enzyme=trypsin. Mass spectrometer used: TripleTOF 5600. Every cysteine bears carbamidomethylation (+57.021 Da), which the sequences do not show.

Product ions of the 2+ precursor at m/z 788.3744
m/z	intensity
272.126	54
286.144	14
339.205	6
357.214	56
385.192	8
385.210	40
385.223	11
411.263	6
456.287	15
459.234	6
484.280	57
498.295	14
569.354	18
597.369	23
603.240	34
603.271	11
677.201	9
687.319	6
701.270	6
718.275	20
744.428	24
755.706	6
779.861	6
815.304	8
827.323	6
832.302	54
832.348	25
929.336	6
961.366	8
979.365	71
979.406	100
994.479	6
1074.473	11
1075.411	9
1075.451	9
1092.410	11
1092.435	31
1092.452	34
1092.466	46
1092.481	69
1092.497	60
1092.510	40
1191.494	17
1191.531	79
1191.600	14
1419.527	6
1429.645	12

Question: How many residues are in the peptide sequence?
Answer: 14 amino acid residues.

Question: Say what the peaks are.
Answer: y6+ (718.275), y8+ +FN (979.406), y9+ +I (1092.481), y10+ +V (1191.531), b3+ +VGD (272.126), b4+ +I (385.210), b5+ +V (484.280), b6+ +I (597.369), b7+ +F (744.428), b13+ (1429.645), y7-NH3+ (815.304), y8-H2O+ (961.366), y9-H2O+ (1074.473), y9-NH3+ (1075.451), a4+ (357.214), a5+ (456.287), prec-NH3++ (779.861)

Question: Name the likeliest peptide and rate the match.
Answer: VGDIVIFNDGY(+79.97)GVK
Estimated probability: 99%

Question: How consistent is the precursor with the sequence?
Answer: From the calculated m/z, 788.3764, an error of -2.5 ppm follows.